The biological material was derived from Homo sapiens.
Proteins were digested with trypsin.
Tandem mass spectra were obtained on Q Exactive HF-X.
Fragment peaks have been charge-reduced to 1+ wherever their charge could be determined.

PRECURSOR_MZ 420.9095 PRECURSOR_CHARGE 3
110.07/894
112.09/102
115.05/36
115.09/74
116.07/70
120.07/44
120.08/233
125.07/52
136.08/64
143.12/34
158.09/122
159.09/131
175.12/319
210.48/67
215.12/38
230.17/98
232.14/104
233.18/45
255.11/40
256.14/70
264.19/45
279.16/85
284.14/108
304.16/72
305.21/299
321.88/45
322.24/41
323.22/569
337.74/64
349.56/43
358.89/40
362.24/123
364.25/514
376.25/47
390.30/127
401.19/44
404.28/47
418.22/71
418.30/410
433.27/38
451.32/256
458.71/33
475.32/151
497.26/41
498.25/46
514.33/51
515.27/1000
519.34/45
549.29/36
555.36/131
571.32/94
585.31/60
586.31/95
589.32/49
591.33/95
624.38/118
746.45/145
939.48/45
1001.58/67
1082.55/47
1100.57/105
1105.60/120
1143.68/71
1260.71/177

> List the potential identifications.
1. [TMTpro]-GLRDPWGR 99%

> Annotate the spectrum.
515.27  y4
175.12  y1
305.21  tag ion
1260.71  p
475.32  b2
746.45  b4
159.09  imm W
362.24  b1
158.09  y1-NH3
232.14  y2
112.09  imm R-NH3
418.22  y3
498.25  y4-NH3
401.19  y3-NH3
497.26  y4-H2O

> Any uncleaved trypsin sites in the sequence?
missed=1; after R3.